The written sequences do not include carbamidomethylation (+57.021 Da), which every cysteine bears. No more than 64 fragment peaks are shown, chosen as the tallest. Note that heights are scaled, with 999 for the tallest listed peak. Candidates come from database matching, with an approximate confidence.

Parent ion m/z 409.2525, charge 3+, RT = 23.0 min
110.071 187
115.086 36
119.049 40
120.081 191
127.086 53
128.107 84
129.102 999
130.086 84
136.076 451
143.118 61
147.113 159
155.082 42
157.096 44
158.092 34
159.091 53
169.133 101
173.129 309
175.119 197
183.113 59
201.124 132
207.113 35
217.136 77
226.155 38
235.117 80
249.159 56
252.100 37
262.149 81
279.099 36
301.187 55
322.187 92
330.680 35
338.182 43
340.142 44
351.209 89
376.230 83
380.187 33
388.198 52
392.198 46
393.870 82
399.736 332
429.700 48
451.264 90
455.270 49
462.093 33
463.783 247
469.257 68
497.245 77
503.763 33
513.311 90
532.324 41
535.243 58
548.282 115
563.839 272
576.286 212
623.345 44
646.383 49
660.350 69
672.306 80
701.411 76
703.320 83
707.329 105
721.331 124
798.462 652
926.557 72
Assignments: [(175.119, "y1+"), (338.182, "y2+"), (451.264, "y3+"), (701.411, "y5+"), (351.209, "y5++"), (798.462, "y6+"), (399.736, "y6++"), (926.557, "y7+"), (463.783, "y7++"), (513.311, "y8++"), (563.839, "y9++"), (376.230, "y9+++"), (201.124, "b2+"), (158.092, "y1-NH3+"), (455.270, "y7-NH3++"), (183.113, "b2-H2O+"), (173.129, "a2+"), (226.155, "internal-KP"), (235.117, "internal-PH"), (110.071, "H immonium"), (136.076, "Y immonium")]
Possible peptides:
#1 VTVKPHLLYR (very high)
Molecular formula: C58H96N16O13 | Calculated monoisotopic mass: 1224.7343 Da | Bonds covered: 8 of 9 | Protein: 5'-3' exoribonuclease 1 (Xrn1, F8VQ87) | Taxon: Mus musculus | Precursor neutral mass: 1224.736 Da

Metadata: Origin (species): Mus musculus. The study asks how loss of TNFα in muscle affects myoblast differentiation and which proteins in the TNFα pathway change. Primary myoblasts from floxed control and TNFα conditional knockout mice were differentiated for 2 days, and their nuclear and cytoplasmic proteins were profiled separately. Sample details: material: primary myoblasts; genotype: floxed control (Tnf flox); time: 2 days differentiation; extract: nuclear protein fraction. The protease here was trypsin. Spectra were acquired by HCD fragmentation; the instrument was Orbitrap Exploris 480.